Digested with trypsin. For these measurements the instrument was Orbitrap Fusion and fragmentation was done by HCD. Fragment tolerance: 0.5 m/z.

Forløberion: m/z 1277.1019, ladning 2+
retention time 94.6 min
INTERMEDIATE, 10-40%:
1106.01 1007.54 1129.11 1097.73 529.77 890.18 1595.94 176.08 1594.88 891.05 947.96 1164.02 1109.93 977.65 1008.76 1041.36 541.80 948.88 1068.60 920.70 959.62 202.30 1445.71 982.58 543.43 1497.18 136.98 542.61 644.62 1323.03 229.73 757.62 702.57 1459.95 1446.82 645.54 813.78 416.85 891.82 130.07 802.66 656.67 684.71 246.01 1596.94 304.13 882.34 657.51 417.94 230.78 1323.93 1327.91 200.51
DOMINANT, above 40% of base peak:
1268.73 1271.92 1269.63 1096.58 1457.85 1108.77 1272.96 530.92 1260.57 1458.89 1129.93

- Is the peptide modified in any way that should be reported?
  No reportable modification.

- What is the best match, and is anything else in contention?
  DIDEQTQEHWYTSYIDLLQR (prob. 0.99)

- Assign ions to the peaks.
  1271.92	y10
1096.58	b9
1457.85	y11
1108.77	y9
1272.96	y10 iso1
1458.89	y11 iso1
1106.01	y17++
1007.54	y8
1097.73	b9 iso1
1595.94	y12 iso1
1594.88	y12
1109.93	y9 iso1
1041.36	y16++
1068.60	a9
920.70	y7
959.62	b8
1445.71	b11
644.62	y5
757.62	y6
702.57	b6
1446.82	b11 iso1

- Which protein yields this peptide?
  GATOR2 complex protein WDR24 (WDR24, Q96S15), residues 667 to 686.

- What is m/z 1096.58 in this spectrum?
  The peak at m/z 1096.58 belongs to b9, i.e. the first 9 residues (DIDEQTQEH), charge 1+.

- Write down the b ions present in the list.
  b6, b8, b9 and b11.

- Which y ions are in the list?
  y5, y6, y7, y8, y9, y10, y11, y12, y16 and y17.